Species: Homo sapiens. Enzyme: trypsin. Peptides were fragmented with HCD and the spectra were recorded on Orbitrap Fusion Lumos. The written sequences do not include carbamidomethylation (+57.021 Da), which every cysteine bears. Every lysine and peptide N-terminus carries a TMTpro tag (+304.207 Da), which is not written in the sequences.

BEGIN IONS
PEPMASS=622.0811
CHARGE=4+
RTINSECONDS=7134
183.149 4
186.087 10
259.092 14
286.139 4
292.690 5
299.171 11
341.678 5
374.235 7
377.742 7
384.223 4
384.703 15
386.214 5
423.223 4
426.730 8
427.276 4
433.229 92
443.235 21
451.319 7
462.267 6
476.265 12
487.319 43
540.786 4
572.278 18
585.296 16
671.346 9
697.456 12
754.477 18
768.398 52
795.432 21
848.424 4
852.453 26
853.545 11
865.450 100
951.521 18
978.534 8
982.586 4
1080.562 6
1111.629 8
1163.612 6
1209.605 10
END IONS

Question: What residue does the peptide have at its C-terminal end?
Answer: The residue is arginine (R).

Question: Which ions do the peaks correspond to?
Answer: internal-GQ at 186.087; internal-EE at 259.092; internal-GVE at 286.139; internal-LGQ at 299.171; y8++ at 384.703; y4+ at 386.214; internal-PPVE at 423.223; y9++ at 433.229; y5+ at 443.235; b2-H3PO4+ at 487.319; y6+ at 572.278; b2+ at 585.296; y7+ at 671.346; b4-H3PO4+ at 697.456; b5-H3PO4+ at 754.477; y8+ at 768.398; b4+ at 795.432; y9-NH3+ at 848.424; b5+ at 852.453; b6-H3PO4+ at 853.545; y9+ at 865.450; b6+ at 951.521; y10+ at 978.534; b7-H3PO4+ at 982.586; b7+ at 1080.562; b8-H3PO4+ at 1111.629; y12+ at 1163.612; b8+ at 1209.605

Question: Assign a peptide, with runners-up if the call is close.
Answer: S[+79.9663]LPLGVEELGQLPPVEGPGGR
Match probability: 99%
Alternatives: none close

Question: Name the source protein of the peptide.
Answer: Regulator of G-protein signaling 14 (RGS14, O43566), residues 218 to 238.

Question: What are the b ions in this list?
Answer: b2, b4, b5, b6, b7 and b8.

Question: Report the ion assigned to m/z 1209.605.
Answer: The annotation at m/z 1209.605 is b8+, which stands for the first 8 residues (SLPLGVEE), charge 1+.